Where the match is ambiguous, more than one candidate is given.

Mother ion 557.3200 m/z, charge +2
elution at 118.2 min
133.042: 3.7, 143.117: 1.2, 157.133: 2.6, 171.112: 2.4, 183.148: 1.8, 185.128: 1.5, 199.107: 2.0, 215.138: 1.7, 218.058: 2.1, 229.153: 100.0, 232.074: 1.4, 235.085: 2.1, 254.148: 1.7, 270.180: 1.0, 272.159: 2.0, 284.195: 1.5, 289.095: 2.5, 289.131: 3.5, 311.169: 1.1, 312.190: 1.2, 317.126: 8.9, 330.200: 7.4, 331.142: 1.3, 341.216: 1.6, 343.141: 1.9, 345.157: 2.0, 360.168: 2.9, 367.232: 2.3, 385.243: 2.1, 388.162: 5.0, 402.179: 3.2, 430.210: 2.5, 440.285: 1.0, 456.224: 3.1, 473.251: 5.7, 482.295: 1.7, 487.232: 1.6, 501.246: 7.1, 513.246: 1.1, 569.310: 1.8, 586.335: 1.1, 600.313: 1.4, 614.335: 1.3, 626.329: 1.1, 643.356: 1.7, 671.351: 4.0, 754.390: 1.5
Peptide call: LAC(cam)GVIGLTPL
Probability: 99%
Calculated mass: 1112.6264 Da; Explained intensity: 85%; Bond coverage: 8 of 10; Measured neutral mass: 1112.625 Da
Fragment annotation:
133.042,immonium C(cam)
143.117,int. IG-CO
157.133,a2
171.112,int. IG
185.128,b2
199.107,int. TP
215.138,int. LT
218.058,int. C(cam)G
229.153,y2
232.074,int. AC(cam)
254.148,int. GLT-H2O
270.180,int. GVI
272.159,int. GLT
284.195,int. IGL
289.095,int. AC(cam)G
312.190,y3-H2O
317.126,int. C(cam)GV
330.200,y3
345.157,b3
385.243,int. IGLT
388.162,int. AC(cam)GV
402.179,b4
430.210,int. C(cam)GVI
473.251,a5
482.295,y5-H2O
501.246,b5
586.335,a6
614.335,b6
643.356,a7
671.351,b7

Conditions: Conditions of this sample: organism: Arabidopsis thaliana; strain: Col-0; material: purified chloroplasts from rosette leaves; time: about 9 weeks after sowing; medium: potting mix, short day (10 h light); extract: PreOmics iST lysis, S-trap tryptic digest. Proteolytic enzyme: trypsin. Instrument: Q Exactive HF (fragmentation by HCD).